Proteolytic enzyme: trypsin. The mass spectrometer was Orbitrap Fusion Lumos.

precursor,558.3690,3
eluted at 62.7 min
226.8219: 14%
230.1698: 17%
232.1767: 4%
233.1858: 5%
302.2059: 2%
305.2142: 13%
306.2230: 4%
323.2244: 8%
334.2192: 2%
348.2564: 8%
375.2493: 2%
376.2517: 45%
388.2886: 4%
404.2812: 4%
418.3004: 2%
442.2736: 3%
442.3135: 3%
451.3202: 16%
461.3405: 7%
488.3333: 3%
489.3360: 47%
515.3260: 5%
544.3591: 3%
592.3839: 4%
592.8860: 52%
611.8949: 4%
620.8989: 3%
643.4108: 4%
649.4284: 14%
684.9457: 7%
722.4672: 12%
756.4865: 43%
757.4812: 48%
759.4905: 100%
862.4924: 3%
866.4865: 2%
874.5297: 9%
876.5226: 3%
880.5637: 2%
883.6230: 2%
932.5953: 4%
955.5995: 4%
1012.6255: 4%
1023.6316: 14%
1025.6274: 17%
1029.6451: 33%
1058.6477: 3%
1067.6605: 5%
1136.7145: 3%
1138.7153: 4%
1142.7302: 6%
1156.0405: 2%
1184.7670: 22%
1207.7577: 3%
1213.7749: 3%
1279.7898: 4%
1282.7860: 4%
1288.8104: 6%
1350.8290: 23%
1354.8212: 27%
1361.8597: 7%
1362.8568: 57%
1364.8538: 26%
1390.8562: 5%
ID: [TMTpro]-ALPGFK[TMTpro]K[TMTpro]
Certainty: secure
Calculated monoisotopic mass: 1672.0857 Da | Precursor mass error: -0.3 ppm | Explained intensity: 29% | Backbone bonds with an ion: 6 of 6 | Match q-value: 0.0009
What each peak is:
226.8219: 14% ?
230.1698: 17% ?
232.1767: 4% ?
233.1858: 5% ?
302.2059: 2% ?
305.2142: 13% intact tag
306.2230: 4% ?
323.2244: 8% ?
334.2192: 2% ?
348.2564: 8% a(1)
375.2493: 2% ?
376.2517: 45% b(1)
388.2886: 4% ?
404.2812: 4% ?
418.3004: 2% ?
442.2736: 3% ?
442.3135: 3% y(2)++
451.3202: 16% y(1)
461.3405: 7% a(2)
488.3333: 3% ?
489.3360: 47% b(2)
515.3260: 5% ?
544.3591: 3% y(4)++
592.3839: 4% ?
592.8860: 52% y(5)++
611.8949: 4% b(6)++
620.8989: 3% ?
643.4108: 4% b(4)
649.4284: 14% y(6)++
684.9457: 7% ?
722.4672: 12% ?
756.4865: 43% ?
757.4812: 48% ?
759.4905: 100% ?
862.4924: 3% ?
866.4865: 2% ?
874.5297: 9% ?
876.5226: 3% ?
880.5637: 2% ?
883.6230: 2% y(2)
932.5953: 4% ?
955.5995: 4% ?
1012.6255: 4% ?
1023.6316: 14% ?
1025.6274: 17% ?
1029.6451: 33% ?
1058.6477: 3% ?
1067.6605: 5% ?
1136.7145: 3% ?
1138.7153: 4% ?
1142.7302: 6% ?
1156.0405: 2% ?
1184.7670: 22% y(5)
1207.7577: 3% ?
1213.7749: 3% ?
1279.7898: 4% ?
1282.7860: 4% ?
1288.8104: 6% ?
1350.8290: 23% ?
1354.8212: 27% ?
1361.8597: 7% ?
1362.8568: 57% ?
1364.8538: 26% ?
1390.8562: 5% ?